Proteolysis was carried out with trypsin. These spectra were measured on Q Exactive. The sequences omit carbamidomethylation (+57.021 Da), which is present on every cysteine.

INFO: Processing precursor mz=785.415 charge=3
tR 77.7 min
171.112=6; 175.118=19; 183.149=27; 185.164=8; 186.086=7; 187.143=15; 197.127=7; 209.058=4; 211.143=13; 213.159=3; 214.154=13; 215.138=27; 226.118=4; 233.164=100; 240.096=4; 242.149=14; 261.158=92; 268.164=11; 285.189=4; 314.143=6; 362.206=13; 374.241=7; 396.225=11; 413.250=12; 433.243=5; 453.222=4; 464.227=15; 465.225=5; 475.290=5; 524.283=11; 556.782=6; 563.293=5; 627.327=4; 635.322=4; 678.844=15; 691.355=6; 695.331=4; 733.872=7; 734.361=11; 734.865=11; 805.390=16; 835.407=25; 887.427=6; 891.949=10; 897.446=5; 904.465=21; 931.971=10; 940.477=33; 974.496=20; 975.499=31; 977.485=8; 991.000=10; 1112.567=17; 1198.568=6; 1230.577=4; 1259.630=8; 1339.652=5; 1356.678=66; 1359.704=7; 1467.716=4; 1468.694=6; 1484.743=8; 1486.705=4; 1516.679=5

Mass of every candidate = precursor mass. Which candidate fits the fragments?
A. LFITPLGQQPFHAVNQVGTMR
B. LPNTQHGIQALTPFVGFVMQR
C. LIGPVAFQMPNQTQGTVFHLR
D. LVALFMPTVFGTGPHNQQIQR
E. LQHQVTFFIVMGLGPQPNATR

A
How many b and y ions match? 20 for A, 3 for B, 1 for C, 2 for D and 2 for E.

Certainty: confident, 99%
Assignments: internal-LG (171.11); y1 (175.12); internal-PL-CO (183.15); internal-GQ (186.09); internal-IT-CO (187.14); internal-IT-H2O (197.13); internal-PL (211.14); internal-IT (215.14); internal-QP (226.12); a2 (233.16); b2 (261.16); internal-PLG (268.16); internal-GQQ (314.14); internal-FIT (362.21); b3 (374.24); internal-PLGQ (396.23); internal-PFHA (453.22); y4 (464.23); b4 (475.29); internal-PLGQQ (524.28); y10++ (556.78); y5 (563.29); y12++ (678.84); y6 (691.36); y13-H2O++ (733.87); y13-NH3++ (734.36); y13-NH3++ M+1 (734.87); y7 (805.39); y15++ (835.41); y8-NH3 (887.43); y16++ (891.95); y8 (904.47); y17-NH3++ (931.97); y17++ (940.48); y9 (975.50); y18++ (991.00); y10 (1112.57); y11 (1259.63); y12-NH3 (1339.65); y12 (1356.68); y13-NH3 (1467.72); y13 (1484.74)